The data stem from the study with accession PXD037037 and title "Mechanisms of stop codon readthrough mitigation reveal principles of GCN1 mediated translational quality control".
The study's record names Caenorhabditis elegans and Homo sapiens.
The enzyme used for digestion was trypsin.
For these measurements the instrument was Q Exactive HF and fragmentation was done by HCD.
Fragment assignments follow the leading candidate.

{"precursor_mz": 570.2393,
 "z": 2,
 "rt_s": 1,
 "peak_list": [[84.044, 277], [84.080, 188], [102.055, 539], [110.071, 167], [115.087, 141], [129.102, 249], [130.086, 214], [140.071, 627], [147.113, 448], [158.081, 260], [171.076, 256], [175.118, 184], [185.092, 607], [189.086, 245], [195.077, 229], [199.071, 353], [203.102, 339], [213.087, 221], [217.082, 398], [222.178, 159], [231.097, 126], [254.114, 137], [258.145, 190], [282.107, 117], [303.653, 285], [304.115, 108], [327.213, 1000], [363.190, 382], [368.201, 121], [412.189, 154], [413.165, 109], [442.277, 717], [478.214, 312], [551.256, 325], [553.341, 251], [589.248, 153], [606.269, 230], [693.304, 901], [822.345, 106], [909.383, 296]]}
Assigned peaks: {"imm. E-H2O": 84.04, "imm. K-NH3": 84.08, "a1+": 102.06, "y1-H2O+": 129.10, "y1-NH3+": 130.09, "y1+": 147.11, "a2+": 203.10, "b2-H2O+": 213.09, "b2+": 231.10, "y2-H2O+": 258.15, "internal SES": 304.12, "y3+": 363.19, "y4+": 478.21, "y5-NH3+": 589.25, "y5+": 606.27, "y6+": 693.30, "y7+": 822.35, "y8+": 909.38}
Candidate: ETSESQDSEK
Certainty: 0.99
Modified residues: none; Formula: C43H70N12O24; Calculated monoisotopic mass: 1138.4626 Da; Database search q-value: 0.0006; Taxon: Homo sapiens; Order not shown by the fragments: E1-T2, S8-E9